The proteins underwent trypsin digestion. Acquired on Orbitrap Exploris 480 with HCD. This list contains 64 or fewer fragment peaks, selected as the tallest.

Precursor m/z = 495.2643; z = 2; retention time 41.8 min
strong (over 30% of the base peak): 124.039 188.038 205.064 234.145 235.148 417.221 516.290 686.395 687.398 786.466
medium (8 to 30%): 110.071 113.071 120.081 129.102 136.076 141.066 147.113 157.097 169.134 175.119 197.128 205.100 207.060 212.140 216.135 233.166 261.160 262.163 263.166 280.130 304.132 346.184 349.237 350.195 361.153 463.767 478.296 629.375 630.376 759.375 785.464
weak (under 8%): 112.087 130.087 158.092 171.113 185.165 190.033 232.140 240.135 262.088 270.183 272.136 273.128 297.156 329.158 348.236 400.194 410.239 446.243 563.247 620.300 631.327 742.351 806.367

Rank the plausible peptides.
GM[+15.9949]VGIVAGGGR - 99%

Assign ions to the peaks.
R-NH3 immonium 112.087, b2-CH4SO 141.066, y1-NH3 158.092, y1 175.119, b2 205.064, y2 232.140, b3-CH4SO 240.135, int VGI 270.183, y3-NH3 272.136, b4-CH4SO 297.156, b3 304.132, y4-NH3 329.158, y4 346.184, b4 361.153, y5-NH3 400.194, b5-CH4SO 410.239, y5 417.221, y6 516.290, y7 629.375, y8 686.395, y9 785.464

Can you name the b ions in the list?
b2, b3 and b4.

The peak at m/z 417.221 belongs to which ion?
m/z 417.221 is labelled y5, which refers to the last 5 residues (AGGGR), charge 1+.